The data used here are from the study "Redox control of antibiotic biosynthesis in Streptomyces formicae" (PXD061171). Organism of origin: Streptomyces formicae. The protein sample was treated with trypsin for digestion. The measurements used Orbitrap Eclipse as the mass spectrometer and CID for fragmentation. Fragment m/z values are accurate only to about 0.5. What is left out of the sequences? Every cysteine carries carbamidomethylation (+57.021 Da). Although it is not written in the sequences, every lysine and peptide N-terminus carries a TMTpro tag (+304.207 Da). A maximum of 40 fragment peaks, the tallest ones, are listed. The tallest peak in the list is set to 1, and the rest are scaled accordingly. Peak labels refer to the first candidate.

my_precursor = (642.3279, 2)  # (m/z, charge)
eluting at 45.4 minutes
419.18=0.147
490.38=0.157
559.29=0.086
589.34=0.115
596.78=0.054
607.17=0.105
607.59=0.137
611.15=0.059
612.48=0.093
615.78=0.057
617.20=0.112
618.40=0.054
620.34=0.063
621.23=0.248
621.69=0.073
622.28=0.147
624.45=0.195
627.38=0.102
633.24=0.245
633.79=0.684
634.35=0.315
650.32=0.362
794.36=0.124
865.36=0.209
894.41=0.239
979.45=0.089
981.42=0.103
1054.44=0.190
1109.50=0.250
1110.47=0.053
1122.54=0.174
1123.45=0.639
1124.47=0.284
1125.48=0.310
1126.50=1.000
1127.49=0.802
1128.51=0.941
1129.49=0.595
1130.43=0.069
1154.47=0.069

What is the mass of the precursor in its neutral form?
Take the m/z, subtract 1.00728, multiply what remains by 2, and you get 1282.641 Da.

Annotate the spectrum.
634.35 is y5, 794.36 is y6, 865.36 is y7, 419.18 is b1, 490.38 is b2, 650.32 is b3, 894.41 is b5, 981.42 is b6, 1109.50 is b7, 617.20 is y5-NH3, 633.79 is precursor-H2O++, 1110.47 is b7 iso1

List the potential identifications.
NACPFSQR
Confidence in the match: 0.99

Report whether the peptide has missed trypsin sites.
It has none.

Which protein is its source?
Superfamily II DNA and RNA helicase (KY5_6042, A0A291QGX1), residues 659 to 666.

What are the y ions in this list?
y5, y6 and y7.